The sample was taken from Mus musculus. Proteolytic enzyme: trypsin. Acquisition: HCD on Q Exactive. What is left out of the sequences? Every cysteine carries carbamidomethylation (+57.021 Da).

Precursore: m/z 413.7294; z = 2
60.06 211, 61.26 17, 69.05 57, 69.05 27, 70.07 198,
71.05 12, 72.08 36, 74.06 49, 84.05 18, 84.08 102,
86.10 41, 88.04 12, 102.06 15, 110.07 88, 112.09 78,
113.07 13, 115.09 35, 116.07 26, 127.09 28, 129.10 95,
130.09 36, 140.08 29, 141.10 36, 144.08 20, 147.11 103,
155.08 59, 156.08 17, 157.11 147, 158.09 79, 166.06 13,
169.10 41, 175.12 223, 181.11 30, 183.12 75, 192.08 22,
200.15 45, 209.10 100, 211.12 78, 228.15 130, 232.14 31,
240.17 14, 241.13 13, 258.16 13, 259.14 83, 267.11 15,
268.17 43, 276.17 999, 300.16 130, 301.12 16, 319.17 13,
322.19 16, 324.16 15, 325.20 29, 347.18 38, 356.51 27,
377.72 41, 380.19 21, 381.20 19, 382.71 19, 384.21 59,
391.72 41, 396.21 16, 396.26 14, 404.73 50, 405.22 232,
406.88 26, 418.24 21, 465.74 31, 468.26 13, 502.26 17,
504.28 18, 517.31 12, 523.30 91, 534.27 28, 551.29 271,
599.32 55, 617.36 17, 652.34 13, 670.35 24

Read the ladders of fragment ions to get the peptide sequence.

Precursor m/z 413.7294, charge 2+, neutral mass 825.444 Da.

We read the y series from the C-terminus, starting from water plus a proton (19.018):
y1 175.12: +156.10 = R
y2 276.17: +101.05 = T
y4 502.26: +226.09 = a gap, perhaps E + P
y5 599.32: +97.06 = P
y6 670.35: +71.03 = A
From the last y ion up to MH+: 156.10 = R

With a proton (1.007) as the starting point, the b ladder from the N-terminus reads:
b2 228.15: +227.14 = a gap, perhaps A + R, or L/I + N, or Q + V
b3 325.20: +97.05 = P
b5 551.29: +226.09 = a gap, perhaps E + P
b6 652.34: +101.05 = T
Subtract the last b ion from the whole peptide (MH+, less water): 156.10 = R

The steps fix RAP[226.09 Da]TR, where a mass stands for residues that they leave open.

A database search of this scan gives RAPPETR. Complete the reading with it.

The gap of 226.09 is PE, calculated 226.095.
Total: 825.446 Da calculated, 825.444 Da from the precursor.

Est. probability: 0.99
Marked peaks: 175.12 y(1); 276.17 y(2); 502.26 y(4); 599.32 y(5); 300.16 y(5)++; 670.35 y(6); 228.15 b(2); 325.20 b(3); 551.29 b(5); 652.34 b(6); 157.11 y(1)-H2O; 158.09 y(1)-NH3; 258.16 y(2)-H2O; 259.14 y(2)-NH3; 211.12 b(2)-NH3; 534.27 b(5)-NH3; 200.15 a(2); 523.30 a(5); 404.73 prec-H2O++; 405.22 prec-NH3++; 141.10 int AP-CO; 169.10 int AP; 324.16 int PPE; 70.07 Imm-P; 74.06 Imm-T; 84.05 Imm-E-H2O; 102.06 Imm-E; 112.09 Imm-R-NH3